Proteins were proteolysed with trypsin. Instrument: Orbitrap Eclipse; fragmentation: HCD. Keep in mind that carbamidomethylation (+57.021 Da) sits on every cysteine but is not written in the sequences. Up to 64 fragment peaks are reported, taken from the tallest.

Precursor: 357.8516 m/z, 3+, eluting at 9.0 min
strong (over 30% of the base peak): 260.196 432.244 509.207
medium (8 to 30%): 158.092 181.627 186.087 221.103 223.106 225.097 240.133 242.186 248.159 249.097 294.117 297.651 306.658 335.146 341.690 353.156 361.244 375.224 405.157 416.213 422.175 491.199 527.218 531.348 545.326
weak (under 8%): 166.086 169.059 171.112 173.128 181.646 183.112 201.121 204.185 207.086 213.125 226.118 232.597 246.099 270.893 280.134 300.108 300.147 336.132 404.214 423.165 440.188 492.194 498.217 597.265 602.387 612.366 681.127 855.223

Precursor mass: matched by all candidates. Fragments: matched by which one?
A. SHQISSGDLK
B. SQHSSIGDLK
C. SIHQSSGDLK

Choice B, SQHSSIGDLK.

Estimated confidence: almost certain
Matched peaks:
260.196 y_2
375.224 y_3
432.244 y_4
545.326 y_5
353.156 b_3
440.188 b_4
527.218 b_5
242.186 y_2-H2O
335.146 b_3-H2O
336.132 b_3-NH3
422.175 b_4-H2O
423.165 b_4-NH3
509.207 b_5-H2O
171.112 IG internal
173.128 SI-CO internal
183.112 SI-H2O internal
201.121 SI internal
207.086 HS-H2O internal
225.097 HS internal